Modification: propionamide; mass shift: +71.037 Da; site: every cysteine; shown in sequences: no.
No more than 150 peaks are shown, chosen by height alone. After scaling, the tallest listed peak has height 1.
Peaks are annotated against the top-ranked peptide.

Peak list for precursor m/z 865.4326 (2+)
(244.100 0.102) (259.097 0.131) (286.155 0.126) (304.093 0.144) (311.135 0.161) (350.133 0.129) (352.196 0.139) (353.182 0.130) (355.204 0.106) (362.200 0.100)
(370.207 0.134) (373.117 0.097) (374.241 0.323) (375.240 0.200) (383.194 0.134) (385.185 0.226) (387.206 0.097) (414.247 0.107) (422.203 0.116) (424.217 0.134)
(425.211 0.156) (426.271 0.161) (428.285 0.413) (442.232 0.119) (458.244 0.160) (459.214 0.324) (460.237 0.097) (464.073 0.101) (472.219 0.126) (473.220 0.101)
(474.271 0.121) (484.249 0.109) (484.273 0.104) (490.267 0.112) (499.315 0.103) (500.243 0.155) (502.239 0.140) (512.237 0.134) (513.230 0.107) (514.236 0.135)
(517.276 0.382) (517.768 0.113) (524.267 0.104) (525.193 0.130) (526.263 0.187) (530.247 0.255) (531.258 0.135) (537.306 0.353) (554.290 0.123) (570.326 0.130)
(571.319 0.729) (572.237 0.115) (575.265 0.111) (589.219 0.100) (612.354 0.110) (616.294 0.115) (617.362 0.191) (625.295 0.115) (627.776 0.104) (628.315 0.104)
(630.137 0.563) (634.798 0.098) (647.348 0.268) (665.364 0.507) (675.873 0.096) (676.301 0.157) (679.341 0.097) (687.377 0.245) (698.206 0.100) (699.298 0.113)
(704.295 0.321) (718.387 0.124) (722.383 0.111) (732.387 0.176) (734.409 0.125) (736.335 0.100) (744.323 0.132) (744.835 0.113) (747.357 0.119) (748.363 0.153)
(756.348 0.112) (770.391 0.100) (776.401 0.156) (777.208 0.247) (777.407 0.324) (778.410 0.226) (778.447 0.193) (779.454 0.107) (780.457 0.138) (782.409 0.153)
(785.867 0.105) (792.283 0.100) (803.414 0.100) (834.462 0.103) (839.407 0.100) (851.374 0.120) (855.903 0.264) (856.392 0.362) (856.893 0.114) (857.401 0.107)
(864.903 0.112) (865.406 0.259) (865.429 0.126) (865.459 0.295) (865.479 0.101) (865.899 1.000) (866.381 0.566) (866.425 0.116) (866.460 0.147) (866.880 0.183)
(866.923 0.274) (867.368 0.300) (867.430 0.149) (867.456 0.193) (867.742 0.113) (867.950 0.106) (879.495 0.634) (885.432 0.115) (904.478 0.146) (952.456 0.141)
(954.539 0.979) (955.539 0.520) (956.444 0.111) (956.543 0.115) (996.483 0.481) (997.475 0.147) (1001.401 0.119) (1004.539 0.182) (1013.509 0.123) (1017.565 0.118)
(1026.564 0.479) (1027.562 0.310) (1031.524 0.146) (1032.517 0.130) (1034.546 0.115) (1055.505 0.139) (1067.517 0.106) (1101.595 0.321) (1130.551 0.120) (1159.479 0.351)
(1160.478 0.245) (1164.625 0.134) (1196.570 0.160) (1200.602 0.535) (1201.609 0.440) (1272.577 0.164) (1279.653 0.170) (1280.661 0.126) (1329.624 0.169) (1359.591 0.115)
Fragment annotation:
374.24: y3
459.21: b4
490.27: int FTLQ
512.24: b5-H2O
530.25: b5
537.31: y4
665.36: y5
676.30: a6
704.30: b6
778.45: y6
779.45: y6 13C
865.43: parent++
879.50: y7
1026.56: y8
1027.56: y8 13C
1200.60: y9
1201.61: y9 13C
Call: SIEEACFTLQYLNK - 99%
Modified residues: only the fixed ones
Precursor error: +6.6 ppm
Bond coverage: 8 of 13
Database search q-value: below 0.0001
Protein: Microtubule-associated protein 1B (MAP1B, P46821)
Taxon: Homo sapiens
Measured neutral mass: 1728.851 Da

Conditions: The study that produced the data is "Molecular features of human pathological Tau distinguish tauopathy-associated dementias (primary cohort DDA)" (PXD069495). The sample is from Homo sapiens. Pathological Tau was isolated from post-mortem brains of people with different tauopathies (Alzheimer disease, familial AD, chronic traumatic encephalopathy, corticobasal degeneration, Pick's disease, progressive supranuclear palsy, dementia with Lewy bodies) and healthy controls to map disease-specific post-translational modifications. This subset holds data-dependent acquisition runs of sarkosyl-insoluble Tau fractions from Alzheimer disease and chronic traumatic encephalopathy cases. Recorded for this sample: material: cerebral cortex; clinical group: Alzheimer disease; extract: sarkosyl-insoluble fraction. enzyme=trypsin. Mass spectrometer: timsTOF Pro.